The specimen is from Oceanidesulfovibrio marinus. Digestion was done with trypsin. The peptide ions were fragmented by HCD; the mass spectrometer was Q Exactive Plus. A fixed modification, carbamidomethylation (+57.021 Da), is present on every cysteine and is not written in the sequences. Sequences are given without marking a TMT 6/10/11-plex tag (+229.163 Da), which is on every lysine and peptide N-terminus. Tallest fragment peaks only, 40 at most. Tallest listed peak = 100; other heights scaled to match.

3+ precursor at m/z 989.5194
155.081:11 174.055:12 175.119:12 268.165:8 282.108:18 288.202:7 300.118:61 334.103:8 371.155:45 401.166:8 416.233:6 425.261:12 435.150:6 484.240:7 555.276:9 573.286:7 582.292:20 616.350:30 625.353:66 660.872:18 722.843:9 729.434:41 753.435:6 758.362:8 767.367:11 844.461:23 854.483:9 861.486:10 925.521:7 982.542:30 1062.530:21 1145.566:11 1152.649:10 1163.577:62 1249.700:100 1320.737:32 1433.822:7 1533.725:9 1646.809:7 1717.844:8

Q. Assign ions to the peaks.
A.
155.081 → int PG
175.119 → y1
268.165 → int PGL
282.108 → int PSD-18
288.202 → y2
300.118 → int PSD
334.103 → int DW[+31.9898]
371.155 → int PSDA
401.166 → int TPSD
416.233 → b2
425.261 → y3
435.150 → int DW[+31.9898]T
484.240 → int PSDAI
555.276 → int PSDAIA
616.350 → b4
625.353 → y12(2+)
660.872 → y13(2+)
729.434 → b5
753.435 → y6
844.461 → b6
854.483 → y7
925.521 → y8
982.542 → y9
1062.530 → b7
1145.566 → b8-18
1152.649 → y11
1163.577 → b8
1249.700 → y12
1320.737 → y13
1433.822 → y14
1533.725 → b12
1646.809 → b13
1717.844 → b14

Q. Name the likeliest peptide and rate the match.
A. ADTVIDW[+31.9898]TPSDAIAPGLGATNTIHIR, 90%

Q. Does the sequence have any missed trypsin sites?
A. No site was missed.